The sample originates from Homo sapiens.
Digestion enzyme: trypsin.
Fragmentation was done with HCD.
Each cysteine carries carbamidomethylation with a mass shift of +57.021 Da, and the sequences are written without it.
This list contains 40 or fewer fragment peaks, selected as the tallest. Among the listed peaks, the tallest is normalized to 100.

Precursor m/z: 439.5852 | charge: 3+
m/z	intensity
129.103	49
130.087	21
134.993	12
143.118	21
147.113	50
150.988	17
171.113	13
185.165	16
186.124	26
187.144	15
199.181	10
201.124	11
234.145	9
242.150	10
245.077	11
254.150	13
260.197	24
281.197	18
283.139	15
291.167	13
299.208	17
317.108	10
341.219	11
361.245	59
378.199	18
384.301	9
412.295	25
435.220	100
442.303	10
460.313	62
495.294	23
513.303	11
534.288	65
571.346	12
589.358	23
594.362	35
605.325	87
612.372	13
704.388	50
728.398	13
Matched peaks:
147.113: y1 +K
234.145: y2 +S
291.167: y3 +G
378.199: y4 +S
435.220: y5 +G
534.288: y6 +V
605.325: y7 +A
704.388: y8 +V
341.219: b3 +VLQ
513.303: b5 +AT
612.372: b6 +V
129.103: y1-H2O
130.087: y1-NH3
495.294: b5-H2O
594.362: b6-H2O
185.165: a2
143.118: int(VA-CO)
171.113: int(VA)
201.124: int(TV)
242.150: int(LQ)
Top candidate: VLQATVVAVGSGSK at M+1 (90%)
Molecular formula: C57H102N16O19; Theoretical neutral mass: 1314.7507 Da; Share of listed intensity explained: 61%; Backbone bonds with an ion: 10 of 13; Source protein: 10 kDa heat shock protein, mitochondrial (HSPE1, P61604); Observed mass: 1315.734 Da (M+1 peak); Residues whose order the peaks leave open: V1-Q3, A4-T5
Further peaks fit a co-eluting peptide: GKLLSNDEVTIK, charge 3, m/z 439.59; its peaks: b2 186.124, y2 260.197, b3 299.208, y3 361.245, b4 412.295, y4 460.313, y5 589.358, b7 728.398